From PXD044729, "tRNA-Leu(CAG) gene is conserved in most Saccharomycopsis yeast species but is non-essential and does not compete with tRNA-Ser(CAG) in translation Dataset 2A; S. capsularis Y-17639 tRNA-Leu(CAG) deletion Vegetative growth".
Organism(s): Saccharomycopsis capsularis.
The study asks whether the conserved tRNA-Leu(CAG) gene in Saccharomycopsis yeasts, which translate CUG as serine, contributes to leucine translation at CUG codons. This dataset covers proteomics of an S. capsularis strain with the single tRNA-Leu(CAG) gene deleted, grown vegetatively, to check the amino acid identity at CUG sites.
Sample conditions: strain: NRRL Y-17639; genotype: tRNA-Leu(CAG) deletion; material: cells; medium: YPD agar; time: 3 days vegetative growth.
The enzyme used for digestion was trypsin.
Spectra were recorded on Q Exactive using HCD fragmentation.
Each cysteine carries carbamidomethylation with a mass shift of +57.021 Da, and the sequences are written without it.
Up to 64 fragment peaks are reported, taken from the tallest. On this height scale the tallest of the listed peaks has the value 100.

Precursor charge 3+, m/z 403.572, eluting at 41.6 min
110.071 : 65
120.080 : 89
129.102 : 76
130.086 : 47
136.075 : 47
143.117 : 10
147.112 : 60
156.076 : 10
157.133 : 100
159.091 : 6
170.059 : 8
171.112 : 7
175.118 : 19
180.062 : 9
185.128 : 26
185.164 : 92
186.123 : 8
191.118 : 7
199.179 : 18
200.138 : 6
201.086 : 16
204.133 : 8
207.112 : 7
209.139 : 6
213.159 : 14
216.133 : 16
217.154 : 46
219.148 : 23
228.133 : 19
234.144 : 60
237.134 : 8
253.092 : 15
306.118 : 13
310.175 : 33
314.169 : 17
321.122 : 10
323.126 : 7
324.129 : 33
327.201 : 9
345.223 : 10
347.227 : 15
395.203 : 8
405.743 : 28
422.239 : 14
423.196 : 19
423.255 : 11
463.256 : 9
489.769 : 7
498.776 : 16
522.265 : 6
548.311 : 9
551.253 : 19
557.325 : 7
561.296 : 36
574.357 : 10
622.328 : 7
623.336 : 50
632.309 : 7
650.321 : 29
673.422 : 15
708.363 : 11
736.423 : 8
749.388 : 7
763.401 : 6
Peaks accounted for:
* 147.112 = y1
* 234.144 = y2
* 347.227 = y3
* 574.357 = y5
* 673.422 = y6
* 405.743 = y7^2
* 463.256 = y8^2
* 498.776 = y9^2
* 548.311 = y10^2
* 213.159 = b2
* 763.401 = b7
* 129.102 = y1-H2O
* 130.086 = y1-NH3
* 216.133 = y2-H2O
* 557.325 = y5-NH3
* 489.769 = y9-H2O^2
* 185.164 = a2
* 324.129 = internal ADH
* 327.201 = internal VQV
* 423.196 = internal VADH
* 110.071 = H immonium
Shortlist:
1) LVADHVQVISK	secure
Modified residues: none
Formula: C54H93N15O16
Calculated mass: 1207.6925 Da
Share of listed intensity explained: 43%
Source protein: Hsp90 family chaperone (DASC09_009120, A0AAV5QG49)
Residues: 132-142
Neutral mass: 1207.694 Da
Order not fixed by the main ion series: none